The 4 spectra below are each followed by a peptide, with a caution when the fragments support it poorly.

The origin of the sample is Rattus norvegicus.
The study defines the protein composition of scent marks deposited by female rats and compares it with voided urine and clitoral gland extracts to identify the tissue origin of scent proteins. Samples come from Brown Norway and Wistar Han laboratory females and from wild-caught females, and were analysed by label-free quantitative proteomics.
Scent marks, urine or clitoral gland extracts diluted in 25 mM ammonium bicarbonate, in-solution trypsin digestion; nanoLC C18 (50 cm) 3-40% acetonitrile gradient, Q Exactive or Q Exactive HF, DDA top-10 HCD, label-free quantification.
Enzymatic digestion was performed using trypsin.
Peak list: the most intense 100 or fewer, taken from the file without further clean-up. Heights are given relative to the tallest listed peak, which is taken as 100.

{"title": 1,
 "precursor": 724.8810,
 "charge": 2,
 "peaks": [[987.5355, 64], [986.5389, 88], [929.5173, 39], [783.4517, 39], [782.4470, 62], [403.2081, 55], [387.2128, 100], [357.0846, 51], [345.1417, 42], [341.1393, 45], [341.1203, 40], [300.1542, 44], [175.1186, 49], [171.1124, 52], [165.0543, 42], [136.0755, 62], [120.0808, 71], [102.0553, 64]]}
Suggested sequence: LGEYGFQN(-nh3)AVLVR, about even, 40%; or LGEYGFQ(-nh3)NAVLVR, less likely, 30%
Precursor neutral mass: 1447.747 Da
Ions assigned, assuming the first: 175.12 y_1; 782.45 y_7; 929.52 y_8; 986.54 y_9; 171.11 b_2; 300.15 b_3; 102.06 imm. E; 120.08 imm. F; 136.08 imm. Y; 783.45 y_7 isotope; 987.54 y_9 isotope

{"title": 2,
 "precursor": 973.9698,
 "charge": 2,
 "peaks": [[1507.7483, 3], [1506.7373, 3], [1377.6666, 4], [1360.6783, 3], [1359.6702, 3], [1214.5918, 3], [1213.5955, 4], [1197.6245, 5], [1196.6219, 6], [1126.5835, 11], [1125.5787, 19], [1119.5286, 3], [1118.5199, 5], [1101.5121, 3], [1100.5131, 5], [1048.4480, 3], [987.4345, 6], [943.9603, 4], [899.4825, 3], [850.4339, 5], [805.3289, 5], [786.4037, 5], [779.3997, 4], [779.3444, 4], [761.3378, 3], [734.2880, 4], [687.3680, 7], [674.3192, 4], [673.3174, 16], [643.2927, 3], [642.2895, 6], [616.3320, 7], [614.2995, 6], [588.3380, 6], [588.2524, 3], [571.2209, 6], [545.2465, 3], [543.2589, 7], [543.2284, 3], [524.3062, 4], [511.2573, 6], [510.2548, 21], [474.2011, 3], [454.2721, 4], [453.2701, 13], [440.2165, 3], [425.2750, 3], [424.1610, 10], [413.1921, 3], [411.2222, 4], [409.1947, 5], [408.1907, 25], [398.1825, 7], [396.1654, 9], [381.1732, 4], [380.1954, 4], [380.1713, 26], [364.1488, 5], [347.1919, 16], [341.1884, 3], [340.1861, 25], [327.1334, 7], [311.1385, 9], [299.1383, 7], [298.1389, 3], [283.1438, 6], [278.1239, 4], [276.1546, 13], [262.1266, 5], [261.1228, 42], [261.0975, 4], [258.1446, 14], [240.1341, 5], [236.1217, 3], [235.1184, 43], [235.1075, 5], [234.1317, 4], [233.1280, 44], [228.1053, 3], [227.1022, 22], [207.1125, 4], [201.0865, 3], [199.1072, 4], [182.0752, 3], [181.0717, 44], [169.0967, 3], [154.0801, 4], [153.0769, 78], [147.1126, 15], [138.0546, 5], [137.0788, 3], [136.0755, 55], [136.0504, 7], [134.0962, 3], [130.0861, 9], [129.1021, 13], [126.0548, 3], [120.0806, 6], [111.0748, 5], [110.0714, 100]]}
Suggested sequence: (carb)-HPYFYAPELLYYAEK, more likely than not, 70%
Precursor neutral mass: 1945.925 Da
Ions assigned: 147.11 y_1; 276.15 y_2; 347.19 y_3; 510.25 y_4; 673.32 y_5; 786.40 y_6; 899.48 y_7; 1125.58 y_9; 1196.62 y_10; 1359.67 y_11; 1506.74 y_12; 181.07 b_1; 278.12 b_2; 588.25 b_4; 1048.45 b_8; 129.10 y_1-H2O; 130.09 y_1-NH3; 258.14 y_2-H2O; 153.08 a_1; 413.19 a_3; 169.10 AP internal; 199.11 PE-CO internal; 201.09 AE internal; 207.11 YA-CO internal; 227.10 PE internal; 233.13 PY-CO internal; 235.11 YA internal; 261.12 PY internal; 283.14 YF-CO internal; 298.14 APE internal; 299.14 YY-CO internal; 311.14 YF internal; 327.13 YY internal; 340.19 PEL internal; 364.15 YAE internal; 408.19 PYF internal; 411.22 APEL internal; 440.22 LYY internal; 453.27 PELL internal; 474.20 YFY internal; 511.26 LYYA internal; 616.33 PELLY internal; 642.29 PYFYA internal; 779.40 PELLYY internal; 110.07 imm. H; 120.08 imm. F; 136.08 imm. Y; 111.07 imm. H isotope; 137.08 imm. Y isotope; 154.08 a_1 isotope; 182.08 b_1 isotope; 228.11 PE internal isotope; 234.13 PY-CO internal isotope; 262.13 PY internal isotope; 341.19 PEL internal isotope; 409.19 PYF internal isotope; 454.27 PELL internal isotope; 643.29 PYFYA internal isotope; 674.32 y_5 isotope; 1126.58 y_9 isotope; 1197.62 y_10 isotope; 1360.68 y_11 isotope; 1507.75 y_12 isotope

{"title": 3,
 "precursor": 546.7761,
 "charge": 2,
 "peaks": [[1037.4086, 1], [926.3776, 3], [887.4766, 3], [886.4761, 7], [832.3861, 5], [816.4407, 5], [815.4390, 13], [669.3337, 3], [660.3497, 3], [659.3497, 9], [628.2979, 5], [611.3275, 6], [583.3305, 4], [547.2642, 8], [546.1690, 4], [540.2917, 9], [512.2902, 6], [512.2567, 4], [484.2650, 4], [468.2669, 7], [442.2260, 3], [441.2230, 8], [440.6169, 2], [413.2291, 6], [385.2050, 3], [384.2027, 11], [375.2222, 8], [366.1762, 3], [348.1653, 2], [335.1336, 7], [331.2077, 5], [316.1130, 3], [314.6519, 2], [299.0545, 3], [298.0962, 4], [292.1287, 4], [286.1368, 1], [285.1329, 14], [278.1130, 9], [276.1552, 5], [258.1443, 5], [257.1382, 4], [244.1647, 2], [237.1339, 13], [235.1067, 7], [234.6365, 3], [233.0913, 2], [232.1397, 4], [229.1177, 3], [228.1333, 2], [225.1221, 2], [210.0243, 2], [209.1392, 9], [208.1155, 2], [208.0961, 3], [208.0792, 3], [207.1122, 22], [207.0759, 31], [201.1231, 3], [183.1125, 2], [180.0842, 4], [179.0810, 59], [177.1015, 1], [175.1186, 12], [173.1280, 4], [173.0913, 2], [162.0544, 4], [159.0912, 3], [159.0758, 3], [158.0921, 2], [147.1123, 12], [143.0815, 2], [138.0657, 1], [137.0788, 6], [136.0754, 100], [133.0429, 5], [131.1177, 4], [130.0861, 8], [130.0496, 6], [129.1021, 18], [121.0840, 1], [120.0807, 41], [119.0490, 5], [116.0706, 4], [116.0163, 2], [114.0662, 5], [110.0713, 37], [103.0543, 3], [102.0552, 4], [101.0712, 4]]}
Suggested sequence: (carb)-YAGVFHVEK, highly likely, 90%
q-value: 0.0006
Precursor neutral mass: 1091.538 Da
Ions assigned: 147.11 y_1; 276.16 y_2; 375.22 y_3; 659.35 y_5; 815.44 y_7; 886.48 y_8; 207.08 b_1; 278.11 b_2; 335.13 b_3; 129.10 y_1-H2O; 130.09 y_1-NH3; 258.14 y_2-H2O; 179.08 a_1; 201.12 VE-CO internal; 209.14 HV-CO internal; 228.13 AGV internal; 229.12 VE internal; 237.13 HV internal; 257.14 FH-CO internal; 285.13 FH internal; 348.17 HVE-H2O internal; 366.18 HVE internal; 384.20 VFH internal; 441.22 GVFH internal; 102.06 imm. E; 110.07 imm. H; 120.08 imm. F; 136.08 imm. Y; 121.08 imm. F isotope; 137.08 imm. Y isotope; 180.08 a_1 isotope; 208.08 b_1 isotope; 286.14 FH internal isotope; 385.21 VFH internal isotope; 442.23 GVFH internal isotope; 660.35 y_5 isotope; 816.44 y_7 isotope; 887.48 y_8 isotope

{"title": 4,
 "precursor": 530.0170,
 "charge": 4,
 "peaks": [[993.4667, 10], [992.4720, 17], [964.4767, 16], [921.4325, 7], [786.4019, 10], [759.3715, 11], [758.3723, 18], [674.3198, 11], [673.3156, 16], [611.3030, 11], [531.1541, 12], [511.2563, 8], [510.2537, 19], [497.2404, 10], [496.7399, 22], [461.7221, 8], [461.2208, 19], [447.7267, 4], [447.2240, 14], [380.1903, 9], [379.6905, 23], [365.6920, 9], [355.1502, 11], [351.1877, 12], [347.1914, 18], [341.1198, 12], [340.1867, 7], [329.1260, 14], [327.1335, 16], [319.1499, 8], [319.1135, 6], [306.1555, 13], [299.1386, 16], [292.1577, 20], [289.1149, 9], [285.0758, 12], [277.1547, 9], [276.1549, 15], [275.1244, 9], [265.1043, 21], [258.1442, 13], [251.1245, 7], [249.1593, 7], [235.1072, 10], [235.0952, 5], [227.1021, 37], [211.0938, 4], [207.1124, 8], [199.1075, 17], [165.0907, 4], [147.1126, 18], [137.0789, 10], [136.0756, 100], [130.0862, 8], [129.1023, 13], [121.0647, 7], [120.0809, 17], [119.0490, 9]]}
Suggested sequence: (cam)-RHPYFYAPELLYYAEK, about even, 55%; or RH(cam)PYFYAPELLYYAEK, less likely, 15%
Precursor neutral mass: 2116.039 Da
Ions assigned, assuming the first: 147.11 y_1; 276.15 y_2; 347.19 y_3; 510.25 y_4; 673.32 y_5; 786.40 y_6; 351.19 b_2; 611.30 b_4; 306.16 b_4 2+; 758.37 b_5; 379.69 b_5 2+; 921.43 b_6; 461.22 b_6 2+; 992.47 b_7; 496.74 b_7 2+; 129.10 y_1-H2O; 130.09 y_1-NH3; 258.14 y_2-H2O; 964.48 a_7; 199.11 PE-CO internal; 207.11 YA-CO internal; 227.10 PE internal; 235.11 YA internal; 249.16 LY-CO internal; 277.15 LY internal; 299.14 YY-CO internal; 327.13 YY internal; 340.19 PEL internal; 511.26 LYYA internal; 120.08 imm. F; 136.08 imm. Y; 137.08 imm. Y isotope; 380.19 b_5 2+ isotope; 461.72 b_6 2+ isotope; 497.24 b_7 2+ isotope; 674.32 y_5 isotope; 759.37 b_5 isotope; 993.47 b_7 isotope